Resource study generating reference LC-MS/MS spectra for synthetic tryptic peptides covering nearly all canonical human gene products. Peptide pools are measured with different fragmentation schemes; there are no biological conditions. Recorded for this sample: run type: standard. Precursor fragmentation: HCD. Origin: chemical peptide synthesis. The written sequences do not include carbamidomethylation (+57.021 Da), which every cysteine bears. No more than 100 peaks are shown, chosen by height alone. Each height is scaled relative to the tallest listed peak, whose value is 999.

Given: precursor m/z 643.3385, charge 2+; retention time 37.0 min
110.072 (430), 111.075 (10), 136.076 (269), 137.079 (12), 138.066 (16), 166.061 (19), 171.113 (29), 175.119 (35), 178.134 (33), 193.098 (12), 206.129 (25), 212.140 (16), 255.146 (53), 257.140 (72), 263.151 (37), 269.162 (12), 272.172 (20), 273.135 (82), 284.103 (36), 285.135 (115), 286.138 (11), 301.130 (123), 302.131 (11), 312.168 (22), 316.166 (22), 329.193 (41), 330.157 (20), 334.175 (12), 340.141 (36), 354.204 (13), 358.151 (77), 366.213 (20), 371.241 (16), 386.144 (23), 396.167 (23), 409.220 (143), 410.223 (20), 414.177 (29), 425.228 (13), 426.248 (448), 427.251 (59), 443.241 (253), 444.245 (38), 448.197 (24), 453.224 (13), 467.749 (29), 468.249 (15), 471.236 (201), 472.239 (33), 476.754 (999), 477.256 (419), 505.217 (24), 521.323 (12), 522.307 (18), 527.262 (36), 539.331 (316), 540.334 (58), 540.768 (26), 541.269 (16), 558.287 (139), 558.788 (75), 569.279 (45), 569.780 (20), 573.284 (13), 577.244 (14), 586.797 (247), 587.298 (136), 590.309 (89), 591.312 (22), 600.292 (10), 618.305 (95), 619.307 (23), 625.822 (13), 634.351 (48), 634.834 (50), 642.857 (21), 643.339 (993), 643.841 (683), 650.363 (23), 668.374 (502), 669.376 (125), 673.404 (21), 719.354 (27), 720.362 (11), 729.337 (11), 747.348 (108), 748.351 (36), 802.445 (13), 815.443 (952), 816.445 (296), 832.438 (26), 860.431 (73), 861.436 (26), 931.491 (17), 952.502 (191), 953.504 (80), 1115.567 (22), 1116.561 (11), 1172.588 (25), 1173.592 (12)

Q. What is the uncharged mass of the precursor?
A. Neutral mass: 1284.662 Da; formula: (m/z − 1.00728) × 2.

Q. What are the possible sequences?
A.
1) LGYHFELPGPR: high, 99%

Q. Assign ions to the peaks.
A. 175.119 y1+, 272.172 y2+, 329.193 y3+, 426.248 y4+, 539.331 y5+, 668.374 y6+, 815.443 y7+, 952.502 y8+, 476.754 y8++, 1115.567 y9+, 558.287 y9++, 1172.588 y10+, 586.797 y10++, 171.113 b2+, 334.175 b3+, 471.236 b4+, 618.305 b5+, 747.348 b6+, 860.431 b7+, 255.146 y2-NH3+, 312.168 y3-NH3+, 409.220 y4-NH3+, 522.307 y5-NH3+, 650.363 y6-H2O+, 467.749 y8-H2O++, 316.166 b3-H2O+, 453.224 b4-H2O+, 600.292 b5-H2O+, 729.337 b6-H2O+, 443.241 a4+, 590.309 a5+, 719.354 a6+, 832.438 a7+, 643.339 precursor++, 257.140 int HF-CO, 273.135 int YH-CO, 285.135 int HF, 301.130 int YH, 358.151 int GYH, 396.167 int HFE-H2O, 414.177 int HFE, 448.197 int YHF, 505.217 int GYHF, 527.262 int HFEL, 577.244 int YHFE, 110.072 imm H, 136.076 imm Y, 111.075 imm H M+1, 137.079 imm Y M+1, 286.138 int HF M+1, 302.131 int YH M+1, 410.223 y4-NH3+ M+1, 427.251 y4+ M+1, 444.245 a4+ M+1, 468.249 y8-H2O++ M+1, 472.239 b4+ M+1, 477.256 y8++ M+1, 540.334 y5+ M+1, 558.788 y9++ M+1, 587.298 y10++ M+1, 591.312 a5+ M+1, 619.307 b5+ M+1, 643.841 precursor++ M+1, 669.376 y6+ M+1, 720.362 a6+ M+1, 748.351 b6+ M+1, 816.445 y7+ M+1, 861.436 b7+ M+1, 953.504 y8+ M+1, 1116.561 y9+ M+1, 1173.592 y10+ M+1